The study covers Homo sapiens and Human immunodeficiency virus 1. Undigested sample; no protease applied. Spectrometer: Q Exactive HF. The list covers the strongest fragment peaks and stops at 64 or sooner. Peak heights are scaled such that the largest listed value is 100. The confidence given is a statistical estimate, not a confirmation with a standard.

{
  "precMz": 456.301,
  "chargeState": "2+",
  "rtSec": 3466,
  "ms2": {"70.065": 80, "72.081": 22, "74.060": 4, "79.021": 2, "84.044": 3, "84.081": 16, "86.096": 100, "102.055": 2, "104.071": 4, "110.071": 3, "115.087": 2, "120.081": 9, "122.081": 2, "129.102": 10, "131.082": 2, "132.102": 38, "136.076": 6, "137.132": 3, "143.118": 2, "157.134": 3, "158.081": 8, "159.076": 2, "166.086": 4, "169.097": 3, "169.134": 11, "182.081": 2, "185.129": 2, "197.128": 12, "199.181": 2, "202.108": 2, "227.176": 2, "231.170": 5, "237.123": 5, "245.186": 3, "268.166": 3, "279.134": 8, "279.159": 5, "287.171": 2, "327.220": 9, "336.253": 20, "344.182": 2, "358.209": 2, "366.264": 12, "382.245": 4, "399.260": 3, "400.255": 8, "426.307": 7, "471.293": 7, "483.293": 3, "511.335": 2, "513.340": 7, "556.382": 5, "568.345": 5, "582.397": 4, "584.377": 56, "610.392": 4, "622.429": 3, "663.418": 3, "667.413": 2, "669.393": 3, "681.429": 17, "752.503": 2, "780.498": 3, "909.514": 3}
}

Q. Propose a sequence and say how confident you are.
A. SAKLIAPVI (0.99)

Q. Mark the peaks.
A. 132.10 = y1, 231.17 = y2, 399.26 = y4, 159.08 = b2, 287.17 = b3, 400.26 = b4, 513.34 = b5, 584.38 = b6, 681.43 = b7, 780.50 = b8, 382.25 = b4-H2O, 663.42 = b7-H2O, 131.08 = a2, 556.38 = a6, 752.50 = a8, 157.13 = int. IA-CO, 169.10 = int. AP, 169.13 = int. PV-CO, 185.13 = int. IA, 197.13 = int. PV, 199.18 = int. LI-CO, 227.18 = int. LI, 268.17 = int. APV, 426.31 = int. AKLI, 70.07 = immonium P, 72.08 = immonium V, 84.08 = immonium K-NH3, 86.10 = immonium L/I

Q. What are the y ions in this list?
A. y1, y2 and y4.

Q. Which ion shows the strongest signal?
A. That's immonium L/I at m/z 86.096, in other words the immonium ion of leucine or isoleucine.